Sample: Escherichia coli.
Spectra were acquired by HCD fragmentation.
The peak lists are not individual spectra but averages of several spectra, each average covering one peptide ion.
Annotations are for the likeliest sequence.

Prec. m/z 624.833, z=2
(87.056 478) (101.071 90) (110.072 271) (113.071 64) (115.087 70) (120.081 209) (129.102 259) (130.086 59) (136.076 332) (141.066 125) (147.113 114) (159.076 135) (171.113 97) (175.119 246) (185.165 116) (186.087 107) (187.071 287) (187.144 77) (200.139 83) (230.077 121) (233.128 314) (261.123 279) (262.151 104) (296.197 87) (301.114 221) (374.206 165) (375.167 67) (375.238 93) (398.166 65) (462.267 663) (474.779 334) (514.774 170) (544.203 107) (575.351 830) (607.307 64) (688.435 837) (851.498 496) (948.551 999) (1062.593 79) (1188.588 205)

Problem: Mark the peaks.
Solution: 175.12 (y1 +R), 262.15 (y2 +S), 375.24 (y3 +L), 462.27 (y4 +S), 575.35 (y5 +I), 688.44 (y6 +L), 851.50 (y7 +Y), 948.55 (y8 +P), 474.78 (y8++), 1062.59 (y9 +N), 187.07 (b2 +AD), 301.11 (b3 +N), 398.17 (b4 +P), 544.20 (b5-NH3), 159.08 (a2), 230.08 (internal-DN), 233.13 (internal-PY-CO), 261.12 (internal-PY), 374.21 (internal-PYL), 375.17 (internal-NPY), 87.06 (N immonium), 136.08 (Y immonium)

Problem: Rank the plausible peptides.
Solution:
1) ADNPYLISLSR | very high